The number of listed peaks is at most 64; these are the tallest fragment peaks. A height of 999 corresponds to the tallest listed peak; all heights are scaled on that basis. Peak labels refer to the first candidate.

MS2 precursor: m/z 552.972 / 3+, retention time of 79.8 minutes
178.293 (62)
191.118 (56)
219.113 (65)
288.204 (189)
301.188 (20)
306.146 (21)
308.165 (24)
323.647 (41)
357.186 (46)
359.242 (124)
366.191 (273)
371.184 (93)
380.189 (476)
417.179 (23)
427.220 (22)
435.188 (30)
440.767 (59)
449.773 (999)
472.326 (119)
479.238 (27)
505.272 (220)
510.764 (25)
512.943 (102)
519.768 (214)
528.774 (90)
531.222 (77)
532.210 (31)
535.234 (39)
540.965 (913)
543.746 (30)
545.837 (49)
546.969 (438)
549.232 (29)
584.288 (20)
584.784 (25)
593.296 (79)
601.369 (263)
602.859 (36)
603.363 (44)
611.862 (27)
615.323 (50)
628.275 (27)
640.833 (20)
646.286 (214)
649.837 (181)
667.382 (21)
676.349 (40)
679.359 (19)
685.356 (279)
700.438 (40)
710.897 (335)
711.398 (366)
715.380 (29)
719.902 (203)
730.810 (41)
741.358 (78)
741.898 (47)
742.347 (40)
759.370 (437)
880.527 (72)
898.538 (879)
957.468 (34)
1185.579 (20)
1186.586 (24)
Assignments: y2 +IR (288.20); y3 +A (359.24); y4 +I (472.33); y5 +E (601.37); y5^2+ (301.19); y6 +V (700.44); y8 +PT (898.54); y8^2+ (449.77); y11^2+ +NPL (611.86); y13^2+ +SE (719.90); b2 +AF (219.11); b3 +S (306.15); b4 +E (435.19); b5 +N (549.23); b6 +P (646.29); b7 +L (759.37); b9 +PT (957.47); b11 +VE (1185.58); y8-H2O (880.53); y8-H2O^2+ (440.77); y10-H2O^2+ (545.84); y11-H2O^2+ (602.86); y12-H2O^2+ (667.38); y13-H2O^2+ (710.90); b4-H2O (417.18); b5-H2O (531.22); b5-NH3 (532.21); b6-H2O (628.28); b7-H2O (741.36); b7-NH3 (742.35); a2 (191.12); p-H2O^3+ (546.97); int PTVE (427.22); y11-H2O^2+ M+1 (603.36); y13-H2O^2+ M+1 (711.40); b11 M+1 (1186.59)
Proposed peptide: AFSENPLPTVEIAIR - 99%
Modified residues: none | Chemical formula: C75H121N19O23 | Calculated mass: 1655.8883 Da | Share of listed intensity explained: 61% | Bonds covered: 11 of 14 | Protein: SWI/SNF-related matrix-associated actin-dependent regulator of chromatin subfamily B member 1 (Smarcb1, Q9Z0H3) | Position in protein: 327-341 | Organism: Mus musculus | Termini: one end was not made by the enzyme | Order not fixed by the main ion series: A1-F2, P8-T9, I14-R15

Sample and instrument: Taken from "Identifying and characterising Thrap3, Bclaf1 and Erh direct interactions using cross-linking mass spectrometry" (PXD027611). The sample is from Mus musculus. Endogenous BAF complex was immunoprecipitated with an anti-Arid1a antibody from mouse embryonic stem cell nuclear extracts and cross-linked on beads with the MS-cleavable cross-linker DSSO to map protein interaction surfaces. Several independent cross-linking experiments were analysed, revealing cross-links among co-purifying Thrap3, Bclaf1 and Erh. Experimental condition: strain: mouse embryonic stem cells; material: nuclear extract; treatment: DSSO cross-linking; extract: anti-ARID1A immunoprecipitation, high-pH reversed-phase fractionated. Proteins were digested with trypsin. Fragment spectra were generated by CID and measured on Orbitrap Fusion Lumos.